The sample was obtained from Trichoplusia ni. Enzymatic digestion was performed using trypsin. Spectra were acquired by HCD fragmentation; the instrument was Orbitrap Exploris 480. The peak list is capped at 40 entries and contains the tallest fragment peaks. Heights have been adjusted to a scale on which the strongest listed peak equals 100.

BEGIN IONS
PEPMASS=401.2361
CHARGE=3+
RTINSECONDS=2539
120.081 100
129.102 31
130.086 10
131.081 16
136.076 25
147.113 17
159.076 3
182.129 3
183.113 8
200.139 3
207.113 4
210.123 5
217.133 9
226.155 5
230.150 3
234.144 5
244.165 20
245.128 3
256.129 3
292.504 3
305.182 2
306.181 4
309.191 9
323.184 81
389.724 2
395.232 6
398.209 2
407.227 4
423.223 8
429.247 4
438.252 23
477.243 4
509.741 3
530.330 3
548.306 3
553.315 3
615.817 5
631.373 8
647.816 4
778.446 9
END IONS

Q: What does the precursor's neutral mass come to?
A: M = (m/z − 1.00728) × 3 = 1200.686 Da.

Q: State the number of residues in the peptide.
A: 11 residues long.

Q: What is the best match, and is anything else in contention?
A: QVVPFTKPASK - 99%

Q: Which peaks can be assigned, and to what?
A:
mz,ion
120.08,Imm-F
129.10,y1-H2O
438.25,y8++
147.11,y1
131.08,internal AS-CO
130.09,y1-NH3
778.45,y7
217.13,internal PF-CO
309.19,b3-H2O
631.37,y6
395.23,prec-H2O+++
234.14,y2
226.16,internal KP
210.12,b2-H2O
407.23,b4-NH3
429.25,y8-H2O++
159.08,internal AS
200.14,a2
530.33,y5
245.13,internal PF
230.15,internal TK
256.13,internal PAS
553.32,b5-H2O
292.50,y8+++
389.72,y7++
305.18,y3